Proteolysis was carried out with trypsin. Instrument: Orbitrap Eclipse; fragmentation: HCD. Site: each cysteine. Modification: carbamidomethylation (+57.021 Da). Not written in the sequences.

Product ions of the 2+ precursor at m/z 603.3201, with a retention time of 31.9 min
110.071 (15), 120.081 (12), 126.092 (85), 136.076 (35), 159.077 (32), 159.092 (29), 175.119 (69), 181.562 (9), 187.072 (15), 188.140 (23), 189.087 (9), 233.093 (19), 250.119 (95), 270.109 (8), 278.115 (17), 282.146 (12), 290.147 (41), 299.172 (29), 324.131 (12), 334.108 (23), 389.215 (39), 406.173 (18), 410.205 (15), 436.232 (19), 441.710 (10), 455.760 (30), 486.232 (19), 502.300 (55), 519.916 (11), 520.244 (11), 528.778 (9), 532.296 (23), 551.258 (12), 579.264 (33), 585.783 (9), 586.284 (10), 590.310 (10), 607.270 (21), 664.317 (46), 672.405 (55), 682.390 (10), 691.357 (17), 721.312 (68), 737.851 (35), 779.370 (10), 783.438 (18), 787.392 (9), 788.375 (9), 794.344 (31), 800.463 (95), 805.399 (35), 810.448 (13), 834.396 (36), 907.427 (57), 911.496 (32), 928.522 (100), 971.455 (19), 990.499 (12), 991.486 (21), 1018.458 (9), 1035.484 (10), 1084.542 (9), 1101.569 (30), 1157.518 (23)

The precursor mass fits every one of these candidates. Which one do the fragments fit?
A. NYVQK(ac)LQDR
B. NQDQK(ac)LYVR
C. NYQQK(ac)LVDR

C fits best. The matched b and y ions number 4 for A, 1 for B and 9 for C.

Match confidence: almost certain, 99%
Explained peaks: y7 at 928.522, y6 at 800.463, a2 at 250.119, imm(K(ac)-NH3) at 126.092, y1 at 175.119, y4 at 502.300, y5 at 672.405, y2 at 290.147, y3 at 389.215, imm(Y) at 136.076, y7-NH3 at 911.496, y7-H2O²⁺ at 455.760, int(QK(ac)) at 299.172, y6-NH3 at 783.438, b3 at 406.173, b2 at 278.115